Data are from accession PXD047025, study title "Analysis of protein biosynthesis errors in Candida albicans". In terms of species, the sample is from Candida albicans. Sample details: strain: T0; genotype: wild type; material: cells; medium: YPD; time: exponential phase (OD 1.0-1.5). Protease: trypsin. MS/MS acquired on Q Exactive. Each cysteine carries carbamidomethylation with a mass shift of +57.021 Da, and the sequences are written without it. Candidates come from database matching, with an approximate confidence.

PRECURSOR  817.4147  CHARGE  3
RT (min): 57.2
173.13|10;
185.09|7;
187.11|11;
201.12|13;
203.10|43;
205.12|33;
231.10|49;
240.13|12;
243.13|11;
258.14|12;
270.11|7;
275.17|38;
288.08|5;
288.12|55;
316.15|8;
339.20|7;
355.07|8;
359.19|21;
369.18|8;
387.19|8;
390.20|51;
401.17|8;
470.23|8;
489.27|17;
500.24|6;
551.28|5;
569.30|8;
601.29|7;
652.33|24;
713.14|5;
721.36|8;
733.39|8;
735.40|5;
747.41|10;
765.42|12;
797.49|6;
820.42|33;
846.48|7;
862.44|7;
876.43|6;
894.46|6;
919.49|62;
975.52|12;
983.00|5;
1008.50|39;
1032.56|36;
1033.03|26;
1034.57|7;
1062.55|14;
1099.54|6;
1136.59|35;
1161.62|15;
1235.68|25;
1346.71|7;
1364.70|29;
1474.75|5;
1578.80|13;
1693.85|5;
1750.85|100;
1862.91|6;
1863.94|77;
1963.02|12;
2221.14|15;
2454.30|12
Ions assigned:
| m/z | ion |
|---|---|
| 1750.85 | y16 |
| 1863.94 | y17 |
| 288.12 | b3 |
| 390.20 | y4 |
| 231.10 | b2 |
| 203.10 | a2 |
| 1008.50 | y9 |
| 275.17 | y3 |
| 1136.59 | y10 |
| 1364.70 | y12 |
| 1235.68 | y11 |
| 652.33 | y6 |
| 359.19 | a4 |
| 489.27 | y5 |
| 1578.80 | y14 |
| 201.12 | y2-NH3 |
| 1963.02 | y18 |
| 765.42 | y7 |
| 258.14 | y3-NH3 |
| 243.13 | EI internal |
| 470.23 | b5-H2O |
| 569.30 | b6-H2O |
| 369.18 | b4-H2O |
| 401.17 | LGDD internal |
| 387.19 | b4 |
| 270.11 | b3-H2O |
| 1346.71 | y12-H2O |
| 894.46 | y8 |
| 288.08 | GDD internal |
| 1693.85 | y15 |
Best hit: TEGVTVLGDDVEVKNEIYVN[Deamidated]GAK
Chance of being right: 0.99
Next best: none close
PTMs: deamidation on N20 | Elemental formula: C106H172N26O40 | Explained intensity: 63% | Bonds covered: 18 of 22